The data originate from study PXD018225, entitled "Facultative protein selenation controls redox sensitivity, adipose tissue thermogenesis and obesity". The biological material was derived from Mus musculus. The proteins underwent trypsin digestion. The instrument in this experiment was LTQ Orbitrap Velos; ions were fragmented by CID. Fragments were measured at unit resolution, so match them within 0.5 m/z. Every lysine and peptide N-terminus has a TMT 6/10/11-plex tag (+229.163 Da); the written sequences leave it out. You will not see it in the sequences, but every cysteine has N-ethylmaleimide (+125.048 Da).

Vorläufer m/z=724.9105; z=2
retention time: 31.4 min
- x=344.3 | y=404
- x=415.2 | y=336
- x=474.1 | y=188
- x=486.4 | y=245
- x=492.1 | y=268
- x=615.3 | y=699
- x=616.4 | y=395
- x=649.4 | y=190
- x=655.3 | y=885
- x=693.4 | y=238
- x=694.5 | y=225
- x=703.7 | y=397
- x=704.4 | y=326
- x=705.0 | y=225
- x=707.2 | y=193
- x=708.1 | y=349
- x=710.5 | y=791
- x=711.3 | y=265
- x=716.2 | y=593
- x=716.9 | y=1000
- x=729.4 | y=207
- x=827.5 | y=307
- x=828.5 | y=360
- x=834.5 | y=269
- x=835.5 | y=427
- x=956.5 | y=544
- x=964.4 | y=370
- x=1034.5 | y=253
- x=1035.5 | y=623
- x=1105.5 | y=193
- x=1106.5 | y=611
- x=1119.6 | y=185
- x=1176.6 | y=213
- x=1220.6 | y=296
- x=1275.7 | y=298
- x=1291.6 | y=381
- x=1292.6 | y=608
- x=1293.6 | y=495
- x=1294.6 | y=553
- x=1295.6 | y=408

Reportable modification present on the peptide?
No modifications to list.

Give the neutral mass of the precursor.
Using (m/z − 1.00728) × 2, the mass is 1447.806 Da.

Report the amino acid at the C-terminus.
It is arginine (R).

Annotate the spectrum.
ion	m/z
b1	344.3
b2	415.2
b3	486.4
b4	615.3
precursor-H2O^2	716.2
b6	827.5
y7	834.5
y9	1034.5
y10	1105.5

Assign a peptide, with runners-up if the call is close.
- NAAEIVQYGVR (prob. 99%)

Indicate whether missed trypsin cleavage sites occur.
It has none.

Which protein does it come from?
Semaphorin-3C (Sema3c, Q62181), residues 574 to 584.

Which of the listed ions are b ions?
b1, b2, b3, b4 and b6.